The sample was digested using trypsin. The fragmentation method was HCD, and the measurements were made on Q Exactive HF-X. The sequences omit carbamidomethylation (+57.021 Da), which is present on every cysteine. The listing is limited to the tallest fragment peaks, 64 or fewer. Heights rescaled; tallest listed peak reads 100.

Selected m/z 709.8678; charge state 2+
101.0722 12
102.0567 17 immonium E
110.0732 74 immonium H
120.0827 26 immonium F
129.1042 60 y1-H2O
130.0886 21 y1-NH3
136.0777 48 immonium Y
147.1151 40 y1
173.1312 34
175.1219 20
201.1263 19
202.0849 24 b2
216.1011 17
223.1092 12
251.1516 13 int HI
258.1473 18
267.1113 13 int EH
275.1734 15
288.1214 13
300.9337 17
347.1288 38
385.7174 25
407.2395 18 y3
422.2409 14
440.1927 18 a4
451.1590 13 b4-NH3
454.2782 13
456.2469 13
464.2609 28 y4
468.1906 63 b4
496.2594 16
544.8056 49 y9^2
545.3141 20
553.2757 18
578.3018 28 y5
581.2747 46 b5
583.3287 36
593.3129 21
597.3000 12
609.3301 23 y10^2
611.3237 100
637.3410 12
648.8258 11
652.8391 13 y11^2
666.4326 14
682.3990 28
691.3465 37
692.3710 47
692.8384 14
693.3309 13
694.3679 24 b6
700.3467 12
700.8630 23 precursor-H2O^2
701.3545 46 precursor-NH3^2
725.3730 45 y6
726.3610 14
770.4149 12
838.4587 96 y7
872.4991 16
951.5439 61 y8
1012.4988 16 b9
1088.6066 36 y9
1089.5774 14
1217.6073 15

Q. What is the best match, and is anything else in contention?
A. NSEHILFNGPYK (0.99)

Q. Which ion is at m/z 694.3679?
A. The ion at m/z 694.3679 is b6, corresponding to the first 6 residues (NSEHIL), charge 1+.

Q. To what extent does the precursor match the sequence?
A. The calculated m/z comes out at 709.8568, for an error of +15.5 ppm.

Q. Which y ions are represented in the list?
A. y1, y3, y4, y5, y6, y7, y8, y9, y10 and y11.

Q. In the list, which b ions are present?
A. b2, b4, b5, b6 and b9.